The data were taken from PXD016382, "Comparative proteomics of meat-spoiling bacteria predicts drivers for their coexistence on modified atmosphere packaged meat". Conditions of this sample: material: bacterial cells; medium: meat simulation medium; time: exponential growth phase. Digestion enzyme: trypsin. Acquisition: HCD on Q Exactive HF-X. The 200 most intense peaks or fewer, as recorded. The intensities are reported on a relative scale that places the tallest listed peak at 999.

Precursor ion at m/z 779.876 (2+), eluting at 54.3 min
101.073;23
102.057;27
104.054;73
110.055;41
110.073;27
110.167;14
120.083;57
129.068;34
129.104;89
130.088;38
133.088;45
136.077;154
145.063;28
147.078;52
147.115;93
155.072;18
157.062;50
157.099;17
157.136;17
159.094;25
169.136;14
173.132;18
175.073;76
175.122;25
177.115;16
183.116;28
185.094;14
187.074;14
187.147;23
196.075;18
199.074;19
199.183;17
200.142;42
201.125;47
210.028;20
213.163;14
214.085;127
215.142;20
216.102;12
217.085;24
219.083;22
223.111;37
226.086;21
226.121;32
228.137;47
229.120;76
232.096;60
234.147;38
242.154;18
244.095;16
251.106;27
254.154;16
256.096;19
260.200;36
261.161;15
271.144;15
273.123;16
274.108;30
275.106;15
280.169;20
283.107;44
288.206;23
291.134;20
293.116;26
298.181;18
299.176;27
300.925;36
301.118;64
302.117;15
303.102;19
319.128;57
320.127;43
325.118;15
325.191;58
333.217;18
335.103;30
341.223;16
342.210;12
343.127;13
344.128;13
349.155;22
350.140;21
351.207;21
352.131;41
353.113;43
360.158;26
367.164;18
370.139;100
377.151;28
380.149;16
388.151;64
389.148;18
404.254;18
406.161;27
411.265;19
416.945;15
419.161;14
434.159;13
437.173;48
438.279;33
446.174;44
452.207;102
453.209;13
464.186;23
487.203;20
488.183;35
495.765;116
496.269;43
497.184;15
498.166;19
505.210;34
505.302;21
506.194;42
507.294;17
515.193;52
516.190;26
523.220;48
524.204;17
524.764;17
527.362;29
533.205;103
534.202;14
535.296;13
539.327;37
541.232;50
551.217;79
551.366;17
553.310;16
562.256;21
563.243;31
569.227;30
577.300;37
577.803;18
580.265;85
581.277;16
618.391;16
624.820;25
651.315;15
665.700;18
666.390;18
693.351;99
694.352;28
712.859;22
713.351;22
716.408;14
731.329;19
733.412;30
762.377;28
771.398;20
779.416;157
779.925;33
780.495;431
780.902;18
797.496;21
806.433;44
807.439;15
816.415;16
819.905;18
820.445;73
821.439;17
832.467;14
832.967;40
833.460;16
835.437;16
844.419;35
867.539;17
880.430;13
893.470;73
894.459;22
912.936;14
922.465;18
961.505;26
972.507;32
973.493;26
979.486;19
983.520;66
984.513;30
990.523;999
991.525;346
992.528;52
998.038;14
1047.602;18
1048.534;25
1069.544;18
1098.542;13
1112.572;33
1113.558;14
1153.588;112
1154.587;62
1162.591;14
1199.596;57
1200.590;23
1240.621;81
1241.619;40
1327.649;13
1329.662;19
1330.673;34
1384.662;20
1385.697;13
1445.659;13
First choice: LDMSEYSDLTAVSK (prob. 90%)
Modified residues: none
Chemical formula: C66H107N15O26S
Monoisotopic mass: 1557.7232 Da
Intensity explained: 12%
Backbone bonds with an ion: 13 of 13
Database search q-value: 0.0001
Order taken from the database: none
Fragment annotation:
102.057: Imm-E
104.054: Imm-M
129.104: y_1-H2O
130.088: y_1-NH3
136.077: Imm-Y
147.115: y_1
201.125: a_2
229.120: b_2
234.147: y_2
333.217: y_3
360.158: b_3
404.254: y_4
505.302: y_5
618.391: y_6
733.412: y_7
820.445: y_8
983.520: y_9
1112.572: y_10
1199.596: y_11
1200.590: y_11 isotope
1445.659: y_13